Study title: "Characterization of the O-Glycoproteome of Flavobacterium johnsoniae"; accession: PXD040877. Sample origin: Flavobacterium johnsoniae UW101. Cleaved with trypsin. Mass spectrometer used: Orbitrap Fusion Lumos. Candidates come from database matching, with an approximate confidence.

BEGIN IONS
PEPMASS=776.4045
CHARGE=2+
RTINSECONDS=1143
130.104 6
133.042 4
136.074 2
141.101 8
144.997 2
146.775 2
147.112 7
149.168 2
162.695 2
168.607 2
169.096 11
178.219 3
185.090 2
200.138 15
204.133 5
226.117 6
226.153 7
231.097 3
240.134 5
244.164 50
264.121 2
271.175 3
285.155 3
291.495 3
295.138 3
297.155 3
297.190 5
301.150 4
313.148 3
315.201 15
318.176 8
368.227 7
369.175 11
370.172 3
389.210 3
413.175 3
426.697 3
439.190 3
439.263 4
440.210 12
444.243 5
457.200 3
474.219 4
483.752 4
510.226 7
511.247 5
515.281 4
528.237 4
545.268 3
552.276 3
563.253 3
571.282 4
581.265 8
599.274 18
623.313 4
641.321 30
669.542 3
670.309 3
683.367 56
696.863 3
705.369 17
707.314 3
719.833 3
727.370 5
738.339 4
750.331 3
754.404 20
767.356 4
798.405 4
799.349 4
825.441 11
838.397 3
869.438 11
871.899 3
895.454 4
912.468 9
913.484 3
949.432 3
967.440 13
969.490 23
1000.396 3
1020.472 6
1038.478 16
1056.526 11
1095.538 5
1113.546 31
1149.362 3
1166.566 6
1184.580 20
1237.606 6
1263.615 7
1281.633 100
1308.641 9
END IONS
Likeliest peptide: AAKPAGSGSAAPAAEAPK
Chance of being right: 99%
Next best: n/a
Modifications: none; Molecular formula: C66H110N20O23; Calculated mass: 1550.8053 Da; Bonds covered: 16 of 17; Species: Flavobacterium johnsoniae; Neutral mass: 1550.794 Da; Cleavage: one end was not made by the enzyme; Order taken from the database: none
Assigned peaks: 147.112 = y1+; 244.164 = y2+; 315.201 = y3+; 444.243 = y4+; 515.281 = y5+; 683.367 = y7+; 754.404 = y8+; 825.441 = y9+; 912.468 = y10+; 969.490 = y11+; 1056.526 = y12+; 1113.546 = y13+; 1184.580 = y14+; 1281.633 = y15+; 641.321 = y15++; 705.369 = y16++; 271.175 = b3+; 368.227 = b4+; 439.263 = b5+; 727.370 = b9+; 798.405 = b10+; 869.438 = b11+; 483.752 = b12++; 1237.606 = b15+; 1308.641 = b16+; 226.153 = y2-H2O+; 297.190 = y3-H2O+; 895.454 = y10-NH3+; 1095.538 = y13-H2O+; 1166.566 = y14-H2O+; 1263.615 = y15-H2O+; 696.863 = y16-NH3++; 623.313 = b8-NH3+; 141.101 = int(PA-CO); 169.096 = int(PA); 200.138 = int(AK); 226.117 = int(PAG); 240.134 = int(AAP); 313.148 = int(PAGS); 369.175 = int(PAAE); 370.172 = int(PAGSG); 440.210 = int(PAAEA); 457.200 = int(PAGSGS)